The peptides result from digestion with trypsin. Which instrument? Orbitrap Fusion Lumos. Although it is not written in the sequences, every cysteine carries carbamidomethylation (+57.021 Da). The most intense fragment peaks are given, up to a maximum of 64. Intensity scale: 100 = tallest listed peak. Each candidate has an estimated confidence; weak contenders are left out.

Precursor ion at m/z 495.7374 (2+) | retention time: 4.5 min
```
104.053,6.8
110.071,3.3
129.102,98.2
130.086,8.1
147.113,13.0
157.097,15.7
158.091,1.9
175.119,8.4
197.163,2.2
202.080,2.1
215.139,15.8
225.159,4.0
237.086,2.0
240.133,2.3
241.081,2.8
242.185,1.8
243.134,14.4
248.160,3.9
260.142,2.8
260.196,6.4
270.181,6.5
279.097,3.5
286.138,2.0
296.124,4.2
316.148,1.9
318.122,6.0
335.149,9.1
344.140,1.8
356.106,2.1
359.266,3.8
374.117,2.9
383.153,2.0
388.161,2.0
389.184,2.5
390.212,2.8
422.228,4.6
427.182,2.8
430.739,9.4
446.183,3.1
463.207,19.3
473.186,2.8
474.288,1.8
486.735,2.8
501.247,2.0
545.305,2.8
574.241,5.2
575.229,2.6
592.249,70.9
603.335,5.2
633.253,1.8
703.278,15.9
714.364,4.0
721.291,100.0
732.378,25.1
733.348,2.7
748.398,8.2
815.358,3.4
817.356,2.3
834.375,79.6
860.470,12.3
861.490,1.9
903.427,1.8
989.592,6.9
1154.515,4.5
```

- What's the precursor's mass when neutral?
  Neutral mass: 989.460 Da; formula: (m/z − 1.00728) × 2.

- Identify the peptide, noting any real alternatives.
  GVLEEQCR
Assignment confidence: 99%

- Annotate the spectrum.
  721.291  y(5)
129.102  a(2)
834.375  y(6)
592.249  y(4)
463.207  y(3)
703.278  y(5)-H2O
215.139  LE-CO internal
157.097  b(2)
243.134  LE internal
335.149  y(2)
175.119  y(1)
270.181  b(3)
318.122  y(2)-NH3
574.241  y(4)-H2O
446.183  y(3)-NH3
486.735  parent-H2O++
575.229  y(4)-NH3
817.356  y(6)-NH3
158.091  y(1)-NH3
242.185  a(3)

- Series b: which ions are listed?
  b2 and b3.